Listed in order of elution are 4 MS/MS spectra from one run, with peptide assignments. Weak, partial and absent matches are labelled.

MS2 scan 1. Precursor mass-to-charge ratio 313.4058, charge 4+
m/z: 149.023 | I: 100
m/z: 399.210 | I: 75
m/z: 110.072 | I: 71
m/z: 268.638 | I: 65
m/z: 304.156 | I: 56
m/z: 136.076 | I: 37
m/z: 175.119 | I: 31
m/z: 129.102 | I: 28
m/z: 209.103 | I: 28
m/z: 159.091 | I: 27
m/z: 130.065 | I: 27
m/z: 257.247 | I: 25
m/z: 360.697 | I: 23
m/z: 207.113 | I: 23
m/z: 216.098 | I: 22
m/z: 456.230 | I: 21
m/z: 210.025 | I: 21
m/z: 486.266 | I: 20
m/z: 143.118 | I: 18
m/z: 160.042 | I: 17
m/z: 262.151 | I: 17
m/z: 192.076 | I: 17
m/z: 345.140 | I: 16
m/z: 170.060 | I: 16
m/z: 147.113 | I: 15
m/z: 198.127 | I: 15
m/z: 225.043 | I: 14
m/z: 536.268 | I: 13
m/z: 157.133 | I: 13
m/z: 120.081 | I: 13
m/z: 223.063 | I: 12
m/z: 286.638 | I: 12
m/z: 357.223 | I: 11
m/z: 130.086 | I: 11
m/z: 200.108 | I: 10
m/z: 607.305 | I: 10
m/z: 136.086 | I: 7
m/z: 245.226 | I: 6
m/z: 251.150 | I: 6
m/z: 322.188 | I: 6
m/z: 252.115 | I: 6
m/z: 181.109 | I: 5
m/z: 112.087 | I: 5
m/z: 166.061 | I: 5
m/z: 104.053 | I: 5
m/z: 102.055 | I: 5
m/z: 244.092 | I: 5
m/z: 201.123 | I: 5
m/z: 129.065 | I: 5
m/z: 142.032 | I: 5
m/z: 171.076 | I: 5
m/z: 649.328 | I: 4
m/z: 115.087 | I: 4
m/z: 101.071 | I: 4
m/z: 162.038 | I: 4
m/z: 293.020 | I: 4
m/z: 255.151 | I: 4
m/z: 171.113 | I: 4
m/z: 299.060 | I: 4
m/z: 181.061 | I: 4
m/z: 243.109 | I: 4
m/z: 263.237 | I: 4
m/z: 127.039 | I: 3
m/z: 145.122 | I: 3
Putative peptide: TNEWLAHHSR - 99%
Modifications: none
Bonds covered: 8 of 9
Precursor neutral mass: 1249.594 Da
Peaks accounted for:
m/z: 149.023 | I: 100 <unassigned>
m/z: 399.210 | I: 75 <y3>
m/z: 110.072 | I: 71 <imm. H>
m/z: 268.638 | I: 65 <y4++>
m/z: 304.156 | I: 56 <y5++>
m/z: 136.076 | I: 37 <unassigned>
m/z: 175.119 | I: 31 <y1>
m/z: 129.102 | I: 28 <unassigned>
m/z: 209.103 | I: 28 <internal AH>
m/z: 159.091 | I: 27 <imm. W>
m/z: 130.065 | I: 27 <unassigned>
m/z: 257.247 | I: 25 <unassigned>
m/z: 360.697 | I: 23 <y6++>
m/z: 207.113 | I: 23 <unassigned>
m/z: 216.098 | I: 22 <b2>
m/z: 456.230 | I: 21 <unassigned>
m/z: 210.025 | I: 21 <unassigned>
m/z: 486.266 | I: 20 <unassigned>
m/z: 143.118 | I: 18 <unassigned>
m/z: 160.042 | I: 17 <unassigned>
m/z: 262.151 | I: 17 <y2>
m/z: 192.076 | I: 17 <unassigned>
m/z: 345.140 | I: 16 <b3>
m/z: 170.060 | I: 16 <unassigned>
m/z: 147.113 | I: 15 <unassigned>
m/z: 198.127 | I: 15 <unassigned>
m/z: 225.043 | I: 14 <unassigned>
m/z: 536.268 | I: 13 <y4>
m/z: 157.133 | I: 13 <unassigned>
m/z: 120.081 | I: 13 <unassigned>
m/z: 223.063 | I: 12 <unassigned>
m/z: 286.638 | I: 12 <unassigned>
m/z: 357.223 | I: 11 <unassigned>
m/z: 130.086 | I: 11 <unassigned>
m/z: 200.108 | I: 10 <y3++>
m/z: 607.305 | I: 10 <y5>
m/z: 136.086 | I: 7 <unassigned>
m/z: 245.226 | I: 6 <unassigned>
m/z: 251.150 | I: 6 <unassigned>
m/z: 322.188 | I: 6 <internal LAH>
m/z: 252.115 | I: 6 <unassigned>
m/z: 181.109 | I: 5 <internal AH-CO>
m/z: 112.087 | I: 5 <imm. R-NH3>
m/z: 166.061 | I: 5 <unassigned>
m/z: 104.053 | I: 5 <unassigned>
m/z: 102.055 | I: 5 <imm. E>
m/z: 244.092 | I: 5 <internal NE>
m/z: 201.123 | I: 5 <unassigned>
m/z: 129.065 | I: 5 <unassigned>
m/z: 142.032 | I: 5 <unassigned>
m/z: 171.076 | I: 5 <unassigned>
m/z: 649.328 | I: 4 <unassigned>
m/z: 115.087 | I: 4 <unassigned>
m/z: 101.071 | I: 4 <unassigned>
m/z: 162.038 | I: 4 <unassigned>
m/z: 293.020 | I: 4 <unassigned>
m/z: 255.151 | I: 4 <unassigned>
m/z: 171.113 | I: 4 <unassigned>
m/z: 299.060 | I: 4 <unassigned>
m/z: 181.061 | I: 4 <unassigned>
m/z: 243.109 | I: 4 <unassigned>
m/z: 263.237 | I: 4 <unassigned>
m/z: 127.039 | I: 3 <unassigned>
m/z: 145.122 | I: 3 <unassigned>

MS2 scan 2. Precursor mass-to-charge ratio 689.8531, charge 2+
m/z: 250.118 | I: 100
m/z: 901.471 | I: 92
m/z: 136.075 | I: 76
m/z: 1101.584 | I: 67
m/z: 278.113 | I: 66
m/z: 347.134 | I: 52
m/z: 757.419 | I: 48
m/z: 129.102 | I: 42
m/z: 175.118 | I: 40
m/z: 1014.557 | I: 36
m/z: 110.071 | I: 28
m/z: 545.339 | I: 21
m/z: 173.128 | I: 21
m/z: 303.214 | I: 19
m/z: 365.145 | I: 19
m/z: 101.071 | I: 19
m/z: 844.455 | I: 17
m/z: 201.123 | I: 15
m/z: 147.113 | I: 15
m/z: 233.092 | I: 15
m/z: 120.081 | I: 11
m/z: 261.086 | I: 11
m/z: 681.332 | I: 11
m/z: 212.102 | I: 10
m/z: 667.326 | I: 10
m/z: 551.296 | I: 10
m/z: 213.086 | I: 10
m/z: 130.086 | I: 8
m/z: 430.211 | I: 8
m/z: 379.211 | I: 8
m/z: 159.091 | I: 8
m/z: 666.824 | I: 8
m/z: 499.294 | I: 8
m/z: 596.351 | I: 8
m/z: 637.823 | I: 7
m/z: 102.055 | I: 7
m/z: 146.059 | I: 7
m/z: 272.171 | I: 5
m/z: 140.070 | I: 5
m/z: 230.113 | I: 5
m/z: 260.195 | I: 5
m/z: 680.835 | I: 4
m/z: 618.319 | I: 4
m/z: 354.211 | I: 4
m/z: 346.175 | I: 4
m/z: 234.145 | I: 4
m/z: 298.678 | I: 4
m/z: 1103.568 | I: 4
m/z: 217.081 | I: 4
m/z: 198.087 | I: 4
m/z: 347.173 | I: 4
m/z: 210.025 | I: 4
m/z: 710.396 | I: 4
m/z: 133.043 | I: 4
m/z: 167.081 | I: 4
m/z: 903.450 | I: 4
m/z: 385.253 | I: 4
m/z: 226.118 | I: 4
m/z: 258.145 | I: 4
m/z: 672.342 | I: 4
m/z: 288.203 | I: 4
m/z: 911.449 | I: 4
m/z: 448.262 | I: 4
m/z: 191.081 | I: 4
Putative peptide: NYSLGSPDLEKR - 99%
Modifications: none
Bonds covered: 8 of 11
Precursor neutral mass: 1377.692 Da
Peaks accounted for:
m/z: 250.118 | I: 100 <a2>
m/z: 901.471 | I: 92 <y8>
m/z: 136.075 | I: 76 <imm. Y>
m/z: 1101.584 | I: 67 <y10>
m/z: 278.113 | I: 66 <b2>
m/z: 347.134 | I: 52 <b3-H2O>
m/z: 757.419 | I: 48 <y6>
m/z: 129.102 | I: 42 <unassigned>
m/z: 175.118 | I: 40 <y1>
m/z: 1014.557 | I: 36 <y9>
m/z: 110.071 | I: 28 <unassigned>
m/z: 545.339 | I: 21 <y4>
m/z: 173.128 | I: 21 <internal SL-CO>
m/z: 303.214 | I: 19 <y2>
m/z: 365.145 | I: 19 <b3>
m/z: 101.071 | I: 19 <unassigned>
m/z: 844.455 | I: 17 <y7>
m/z: 201.123 | I: 15 <internal SL>
m/z: 147.113 | I: 15 <unassigned>
m/z: 233.092 | I: 15 <unassigned>
m/z: 120.081 | I: 11 <unassigned>
m/z: 261.086 | I: 11 <b2-NH3>
m/z: 681.332 | I: 11 <prec-NH3++>
m/z: 212.102 | I: 10 <unassigned>
m/z: 667.326 | I: 10 <unassigned>
m/z: 551.296 | I: 10 <y10++>
m/z: 213.086 | I: 10 <internal PD>
m/z: 130.086 | I: 8 <unassigned>
m/z: 430.211 | I: 8 <unassigned>
m/z: 379.211 | I: 8 <y6++>
m/z: 159.091 | I: 8 <unassigned>
m/z: 666.824 | I: 8 <unassigned>
m/z: 499.294 | I: 8 <unassigned>
m/z: 596.351 | I: 8 <unassigned>
m/z: 637.823 | I: 7 <unassigned>
m/z: 102.055 | I: 7 <imm. E>
m/z: 146.059 | I: 7 <unassigned>
m/z: 272.171 | I: 5 <unassigned>
m/z: 140.070 | I: 5 <unassigned>
m/z: 230.113 | I: 5 <unassigned>
m/z: 260.195 | I: 5 <unassigned>
m/z: 680.835 | I: 4 <unassigned>
m/z: 618.319 | I: 4 <unassigned>
m/z: 354.211 | I: 4 <unassigned>
m/z: 346.175 | I: 4 <unassigned>
m/z: 234.145 | I: 4 <unassigned>
m/z: 298.678 | I: 4 <unassigned>
m/z: 1103.568 | I: 4 <unassigned>
m/z: 217.081 | I: 4 <unassigned>
m/z: 198.087 | I: 4 <unassigned>
m/z: 347.173 | I: 4 <unassigned>
m/z: 210.025 | I: 4 <unassigned>
m/z: 710.396 | I: 4 <unassigned>
m/z: 133.043 | I: 4 <unassigned>
m/z: 167.081 | I: 4 <unassigned>
m/z: 903.450 | I: 4 <unassigned>
m/z: 385.253 | I: 4 <unassigned>
m/z: 226.118 | I: 4 <unassigned>
m/z: 258.145 | I: 4 <internal EK>
m/z: 672.342 | I: 4 <unassigned>
m/z: 288.203 | I: 4 <unassigned>
m/z: 911.449 | I: 4 <unassigned>
m/z: 448.262 | I: 4 <unassigned>
m/z: 191.081 | I: 4 <unassigned>

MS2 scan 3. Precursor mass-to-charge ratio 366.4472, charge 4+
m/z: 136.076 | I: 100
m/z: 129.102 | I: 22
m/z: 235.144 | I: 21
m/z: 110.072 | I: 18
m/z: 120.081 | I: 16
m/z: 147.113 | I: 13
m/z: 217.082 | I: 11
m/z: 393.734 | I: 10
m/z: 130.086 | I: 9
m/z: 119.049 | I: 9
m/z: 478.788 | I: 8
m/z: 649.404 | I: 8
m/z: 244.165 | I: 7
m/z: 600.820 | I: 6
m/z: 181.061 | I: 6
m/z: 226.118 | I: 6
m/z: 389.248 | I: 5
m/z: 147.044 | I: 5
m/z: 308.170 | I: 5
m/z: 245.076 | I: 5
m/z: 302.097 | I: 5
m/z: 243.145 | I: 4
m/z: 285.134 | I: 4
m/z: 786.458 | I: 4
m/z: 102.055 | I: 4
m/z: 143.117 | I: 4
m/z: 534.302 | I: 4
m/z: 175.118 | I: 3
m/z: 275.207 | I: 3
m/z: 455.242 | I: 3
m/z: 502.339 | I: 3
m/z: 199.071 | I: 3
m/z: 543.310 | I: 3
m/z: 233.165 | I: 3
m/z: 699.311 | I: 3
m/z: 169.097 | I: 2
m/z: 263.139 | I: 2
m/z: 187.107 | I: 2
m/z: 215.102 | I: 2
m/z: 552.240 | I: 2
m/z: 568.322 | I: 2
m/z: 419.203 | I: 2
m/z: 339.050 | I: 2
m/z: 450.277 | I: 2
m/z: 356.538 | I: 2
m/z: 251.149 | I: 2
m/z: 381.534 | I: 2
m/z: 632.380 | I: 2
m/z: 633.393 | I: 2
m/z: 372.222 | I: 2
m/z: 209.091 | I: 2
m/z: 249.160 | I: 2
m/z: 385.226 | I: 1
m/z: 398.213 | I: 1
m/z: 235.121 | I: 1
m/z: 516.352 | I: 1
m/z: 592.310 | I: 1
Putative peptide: YVDEGLHFINKK - 99%
Modifications: none
Bonds covered: 10 of 11
Precursor neutral mass: 1461.760 Da
Peaks accounted for:
m/z: 136.076 | I: 100 <imm. Y>
m/z: 129.102 | I: 22 <y1-H2O>
m/z: 235.144 | I: 21 <a2>
m/z: 110.072 | I: 18 <imm. H>
m/z: 120.081 | I: 16 <imm. F>
m/z: 147.113 | I: 13 <y1>
m/z: 217.082 | I: 11 <internal DE-CO>
m/z: 393.734 | I: 10 <y6++>
m/z: 130.086 | I: 9 <y1-NH3>
m/z: 119.049 | I: 9 <unassigned>
m/z: 478.788 | I: 8 <y8++>
m/z: 649.404 | I: 8 <y5>
m/z: 244.165 | I: 7 <unassigned>
m/z: 600.820 | I: 6 <y10++>
m/z: 181.061 | I: 6 <unassigned>
m/z: 226.118 | I: 6 <unassigned>
m/z: 389.248 | I: 5 <y3>
m/z: 147.044 | I: 5 <unassigned>
m/z: 308.170 | I: 5 <internal GLH>
m/z: 245.076 | I: 5 <internal DE>
m/z: 302.097 | I: 5 <internal DEG>
m/z: 243.145 | I: 4 <internal NK>
m/z: 285.134 | I: 4 <internal HF>
m/z: 786.458 | I: 4 <y6>
m/z: 102.055 | I: 4 <imm. E>
m/z: 143.117 | I: 4 <unassigned>
m/z: 534.302 | I: 4 <y9-H2O++>
m/z: 175.118 | I: 3 <unassigned>
m/z: 275.207 | I: 3 <y2>
m/z: 455.242 | I: 3 <internal GLHF>
m/z: 502.339 | I: 3 <y4>
m/z: 199.071 | I: 3 <unassigned>
m/z: 543.310 | I: 3 <y9++>
m/z: 233.165 | I: 3 <unassigned>
m/z: 699.311 | I: 3 <unassigned>
m/z: 169.097 | I: 2 <unassigned>
m/z: 263.139 | I: 2 <b2>
m/z: 187.107 | I: 2 <internal VD-CO>
m/z: 215.102 | I: 2 <internal VD>
m/z: 552.240 | I: 2 <unassigned>
m/z: 568.322 | I: 2 <unassigned>
m/z: 419.203 | I: 2 <unassigned>
m/z: 339.050 | I: 2 <unassigned>
m/z: 450.277 | I: 2 <y7++>
m/z: 356.538 | I: 2 <unassigned>
m/z: 251.149 | I: 2 <internal LH>
m/z: 381.534 | I: 2 <unassigned>
m/z: 632.380 | I: 2 <y5-NH3>
m/z: 633.393 | I: 2 <unassigned>
m/z: 372.222 | I: 2 <y3-NH3>
m/z: 209.091 | I: 2 <unassigned>
m/z: 249.160 | I: 2 <unassigned>
m/z: 385.226 | I: 1 <y6-NH3++>
m/z: 398.213 | I: 1 <unassigned>
m/z: 235.121 | I: 1 <unassigned>
m/z: 516.352 | I: 1 <unassigned>
m/z: 592.310 | I: 1 <y10-NH3++>

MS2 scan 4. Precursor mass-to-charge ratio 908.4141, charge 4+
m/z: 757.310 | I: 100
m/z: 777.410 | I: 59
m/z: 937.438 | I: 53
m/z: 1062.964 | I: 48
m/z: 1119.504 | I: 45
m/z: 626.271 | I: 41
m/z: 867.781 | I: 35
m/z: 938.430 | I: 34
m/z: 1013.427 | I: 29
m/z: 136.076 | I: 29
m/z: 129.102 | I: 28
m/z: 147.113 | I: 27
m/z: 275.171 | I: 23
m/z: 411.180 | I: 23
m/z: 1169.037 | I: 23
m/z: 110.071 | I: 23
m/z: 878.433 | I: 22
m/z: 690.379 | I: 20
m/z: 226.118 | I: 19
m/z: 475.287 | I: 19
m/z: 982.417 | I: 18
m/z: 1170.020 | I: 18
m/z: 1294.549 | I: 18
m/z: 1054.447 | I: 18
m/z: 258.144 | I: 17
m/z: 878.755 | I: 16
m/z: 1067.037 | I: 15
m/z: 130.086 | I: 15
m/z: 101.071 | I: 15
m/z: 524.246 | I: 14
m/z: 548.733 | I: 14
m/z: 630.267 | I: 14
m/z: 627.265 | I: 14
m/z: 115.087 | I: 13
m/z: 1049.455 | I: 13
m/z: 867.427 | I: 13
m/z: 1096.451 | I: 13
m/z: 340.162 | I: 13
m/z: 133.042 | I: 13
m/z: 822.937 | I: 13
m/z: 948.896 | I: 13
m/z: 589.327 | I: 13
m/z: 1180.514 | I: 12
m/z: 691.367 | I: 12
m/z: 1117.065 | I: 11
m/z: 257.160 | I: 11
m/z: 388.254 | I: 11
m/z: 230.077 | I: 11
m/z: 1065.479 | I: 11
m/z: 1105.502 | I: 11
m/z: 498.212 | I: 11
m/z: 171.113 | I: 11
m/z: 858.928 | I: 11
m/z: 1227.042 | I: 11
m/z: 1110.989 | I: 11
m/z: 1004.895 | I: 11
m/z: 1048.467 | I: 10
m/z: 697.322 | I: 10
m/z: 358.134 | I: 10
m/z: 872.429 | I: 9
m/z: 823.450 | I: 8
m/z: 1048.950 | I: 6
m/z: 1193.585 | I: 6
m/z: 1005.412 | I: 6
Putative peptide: C[Carbamidomethyl]IHSGAMPQNYQDSLGHEVIVNN[Deamidated]QC[Carbamidomethyl]STNSLQK - 75%; C[Carbamidomethyl]IHSGAMPQNYQDSLGHEVIVN[Deamidated]NQC[Carbamidomethyl]STNSLQK - 15%; C[Carbamidomethyl]IHSGAMPQNYQDSLGHEVIVNNQ[Deamidated]C[Carbamidomethyl]STNSLQK - 10%
Precursor neutral mass: 3629.627 Da
Peaks accounted for under the best match:
m/z: 757.310 | I: 100 <b7>
m/z: 777.410 | I: 59 <y7>
m/z: 937.438 | I: 53 <y8>
m/z: 1062.964 | I: 48 <b19++>
m/z: 1119.504 | I: 45 <b20++>
m/z: 626.271 | I: 41 <b6>
m/z: 867.781 | I: 35 <unassigned>
m/z: 938.430 | I: 34 <unassigned>
m/z: 1013.427 | I: 29 <b18++>
m/z: 136.076 | I: 29 <imm. Y>
m/z: 129.102 | I: 28 <y1-H2O>
m/z: 147.113 | I: 27 <y1>
m/z: 275.171 | I: 23 <y2>
m/z: 411.180 | I: 23 <b3>
m/z: 1169.037 | I: 23 <b21++>
m/z: 110.071 | I: 23 <imm. H>
m/z: 878.433 | I: 22 <unassigned>
m/z: 690.379 | I: 20 <y6>
m/z: 226.118 | I: 19 <internal PQ>
m/z: 475.287 | I: 19 <y4>
m/z: 982.417 | I: 18 <b9>
m/z: 1170.020 | I: 18 <unassigned>
m/z: 1294.549 | I: 18 <y11>
m/z: 1054.447 | I: 18 <b19-NH3++>
m/z: 258.144 | I: 17 <y2-NH3>
m/z: 878.755 | I: 16 <unassigned>
m/z: 1067.037 | I: 15 <unassigned>
m/z: 130.086 | I: 15 <y1-NH3>
m/z: 101.071 | I: 15 <imm. Q>
m/z: 524.246 | I: 14 <y9-H2O++>
m/z: 548.733 | I: 14 <b10++>
m/z: 630.267 | I: 14 <b11++>
m/z: 627.265 | I: 14 <unassigned>
m/z: 115.087 | I: 13 <unassigned>
m/z: 1049.455 | I: 13 <unassigned>
m/z: 867.427 | I: 13 <unassigned>
m/z: 1096.451 | I: 13 <b10>
m/z: 340.162 | I: 13 <internal PQN>
m/z: 133.042 | I: 13 <a1>
m/z: 822.937 | I: 13 <unassigned>
m/z: 948.896 | I: 13 <b17++>
m/z: 589.327 | I: 13 <y5>
m/z: 1180.514 | I: 12 <y10>
m/z: 691.367 | I: 12 <unassigned>
m/z: 1117.065 | I: 11 <unassigned>
m/z: 257.160 | I: 11 <y2-H2O>
m/z: 388.254 | I: 11 <y3>
m/z: 230.077 | I: 11 <internal NN[Deamidated]>
m/z: 1065.479 | I: 11 <unassigned>
m/z: 1105.502 | I: 11 <unassigned>
m/z: 498.212 | I: 11 <b4>
m/z: 171.113 | I: 11 <internal LG>
m/z: 858.928 | I: 11 <unassigned>
m/z: 1227.042 | I: 11 <unassigned>
m/z: 1110.989 | I: 11 <b20-NH3++>
m/z: 1004.895 | I: 11 <unassigned>
m/z: 1048.467 | I: 10 <y9-NH3>
m/z: 697.322 | I: 10 <y12++>
m/z: 358.134 | I: 10 <internal NN[Deamidated]Q>
m/z: 872.429 | I: 9 <unassigned>
m/z: 823.450 | I: 8 <unassigned>
m/z: 1048.950 | I: 6 <unassigned>
m/z: 1193.585 | I: 6 <unassigned>
m/z: 1005.412 | I: 6 <unassigned>

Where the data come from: Sample origin: Homo sapiens. Ejaculated human spermatozoa proteins fractionated and trypsin-digested; shotgun LC-MS/MS on Q Exactive instruments, with targeted LC-SRM and immunohistochemistry validation. The sample: material: ejaculated spermatozoa. The digest was prepared with trypsin. Peptide fragmentation: HCD.